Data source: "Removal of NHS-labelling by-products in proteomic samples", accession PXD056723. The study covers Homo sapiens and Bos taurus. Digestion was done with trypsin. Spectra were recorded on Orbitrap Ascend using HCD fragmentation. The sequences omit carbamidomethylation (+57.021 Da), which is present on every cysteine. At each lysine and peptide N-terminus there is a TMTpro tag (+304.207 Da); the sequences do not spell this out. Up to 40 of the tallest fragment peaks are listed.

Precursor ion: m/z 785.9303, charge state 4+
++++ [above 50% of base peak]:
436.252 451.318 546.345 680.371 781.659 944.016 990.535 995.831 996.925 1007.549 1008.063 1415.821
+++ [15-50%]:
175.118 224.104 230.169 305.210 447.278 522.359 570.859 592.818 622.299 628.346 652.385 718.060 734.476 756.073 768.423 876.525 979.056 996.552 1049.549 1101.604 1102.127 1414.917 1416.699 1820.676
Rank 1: MPFPVNHGASSEDTLLKDAAK (0.90)
Molecular formula: C121[13C]21H229N29[15N]6O41S
Calculated mass: 3139.7158 Da
Precursor mass error: -7.5 ppm
Intensity explained: 33%
Bonds covered: 8 of 20
Protein match: Ubiquitin carboxyl-terminal hydrolase isozyme L1 (UCHL1, P09936)
Species: Homo sapiens
Matched peaks: cleaved tag 305.210, b1+ 436.252, y1+ 451.318, y2+ 522.359, y5++ 570.859, b8++ 592.818, a3+ 652.385, b3+ 680.371, y8++ 734.476, y13++ 979.056, b6+ 990.535